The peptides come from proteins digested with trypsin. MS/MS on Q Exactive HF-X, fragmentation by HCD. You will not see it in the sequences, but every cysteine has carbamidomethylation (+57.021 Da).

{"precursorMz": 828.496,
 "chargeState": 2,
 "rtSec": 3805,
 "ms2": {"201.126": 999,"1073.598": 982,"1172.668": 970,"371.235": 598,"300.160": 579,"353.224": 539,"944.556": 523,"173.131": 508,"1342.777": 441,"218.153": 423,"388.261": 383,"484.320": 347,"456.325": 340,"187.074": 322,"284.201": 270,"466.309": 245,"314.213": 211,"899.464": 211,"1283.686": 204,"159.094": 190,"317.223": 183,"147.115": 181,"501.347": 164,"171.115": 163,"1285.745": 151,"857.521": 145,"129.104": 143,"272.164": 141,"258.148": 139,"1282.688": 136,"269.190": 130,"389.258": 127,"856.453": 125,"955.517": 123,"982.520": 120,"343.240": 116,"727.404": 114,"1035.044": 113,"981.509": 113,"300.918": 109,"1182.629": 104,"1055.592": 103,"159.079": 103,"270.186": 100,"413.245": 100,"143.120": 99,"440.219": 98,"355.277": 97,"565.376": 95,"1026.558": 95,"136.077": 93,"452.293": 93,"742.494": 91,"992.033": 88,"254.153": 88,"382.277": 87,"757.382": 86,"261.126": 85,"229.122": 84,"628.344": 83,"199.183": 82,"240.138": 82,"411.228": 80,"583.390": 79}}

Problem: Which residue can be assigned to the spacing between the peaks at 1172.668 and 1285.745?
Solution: It works out to 113.077, which fits leucine or isoleucine (L/I) (residue mass 113.084).

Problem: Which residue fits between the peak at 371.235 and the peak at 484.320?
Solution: The gap equals 113.085 and corresponds to leucine or isoleucine (L/I), which has a residue mass of 113.084.

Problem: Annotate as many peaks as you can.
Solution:
  129.104 y1-H2O
  143.120 internal LG-CO
  147.115 y1
  171.115 internal LG
  173.131 a2
  201.126 b2
  218.153 y2
  229.122 internal VE
  270.186 internal GLV
  284.201 internal LLG
  314.213 b3
  317.223 y3
  343.240 a4
  353.224 b4-H2O
  371.235 b4
  388.261 y4
  456.325 a5
  466.309 b5-H2O
  484.320 b5
  501.347 y5
  565.376 b6-H2O
  583.390 b6
  742.494 y7
  857.521 y8
  944.556 y9
  1055.592 y10-H2O
  1073.598 y10
  1172.668 y11
  1285.745 y12
  1342.777 y13

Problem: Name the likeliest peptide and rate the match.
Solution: SLLGLVESDQLLAVAK
Match confidence: 99%
Other candidates: none close

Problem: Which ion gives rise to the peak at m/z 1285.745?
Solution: The ion observed at m/z 1285.745 is y12. It represents the last 12 residues (LVESDQLLAVAK), charge 1+.

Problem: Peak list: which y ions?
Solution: y1, y2, y3, y4, y5, y7, y8, y9, y10, y11, y12 and y13.

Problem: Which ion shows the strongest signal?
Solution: At m/z 201.126 the ion is b2, which denotes the first 2 residues (SL), charge 1+.

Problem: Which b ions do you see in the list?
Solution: b2, b3, b4, b5 and b6.